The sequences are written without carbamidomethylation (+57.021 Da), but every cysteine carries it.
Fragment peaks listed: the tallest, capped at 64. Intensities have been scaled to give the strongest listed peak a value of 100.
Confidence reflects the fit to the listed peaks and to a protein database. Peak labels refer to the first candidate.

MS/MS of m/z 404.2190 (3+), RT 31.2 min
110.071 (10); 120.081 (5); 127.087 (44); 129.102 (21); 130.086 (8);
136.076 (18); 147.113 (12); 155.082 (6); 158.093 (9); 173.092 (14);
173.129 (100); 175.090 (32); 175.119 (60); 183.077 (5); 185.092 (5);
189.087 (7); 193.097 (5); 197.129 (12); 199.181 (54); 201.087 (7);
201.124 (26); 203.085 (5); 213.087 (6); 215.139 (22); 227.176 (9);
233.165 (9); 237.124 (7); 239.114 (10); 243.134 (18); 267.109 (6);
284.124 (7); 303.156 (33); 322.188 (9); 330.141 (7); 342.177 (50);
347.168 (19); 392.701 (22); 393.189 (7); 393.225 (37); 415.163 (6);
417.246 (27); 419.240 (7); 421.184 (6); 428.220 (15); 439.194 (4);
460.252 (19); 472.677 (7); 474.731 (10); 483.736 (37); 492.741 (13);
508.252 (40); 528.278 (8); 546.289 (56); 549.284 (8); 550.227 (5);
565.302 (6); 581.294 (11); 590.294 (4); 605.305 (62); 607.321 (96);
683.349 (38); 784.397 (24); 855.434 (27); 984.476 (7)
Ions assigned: y1 at 175.119 | y3 at 417.246 | y4 at 546.289 | y5 at 683.349 | y5++ at 342.177 | y6 at 784.397 | y6++ at 392.701 | y7 at 855.434 | y7++ at 428.220 | y8 at 984.476 | y8++ at 492.741 | y9++ at 549.284 | b2 at 227.176 | y1-NH3 at 158.093 | y4-H2O at 528.278 | y8-H2O++ at 483.736 | a2 at 199.181 | int. EATH at 439.194 | imm(H) at 110.071
Peptide: LLEATHELER [99%]
PTMs: none | Formula: C52H87N15O18 | Calculated mass: 1209.6354 Da | Precursor error: -0.1 ppm | Explained intensity: 37% | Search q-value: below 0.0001 | Protein's organism: Sulfurospirillum multivorans

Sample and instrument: Organisms in this study: Sulfurospirillum multivorans and Sulfurospirillum cavolei NBRC 109482. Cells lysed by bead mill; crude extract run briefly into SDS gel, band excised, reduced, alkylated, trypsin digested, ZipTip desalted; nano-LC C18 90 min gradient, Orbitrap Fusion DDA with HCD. Sample details: material: cells; extract: crude extract, short SDS gel cleanup. Cleavage enzyme: trypsin. Run on Orbitrap Fusion, fragmented with HCD.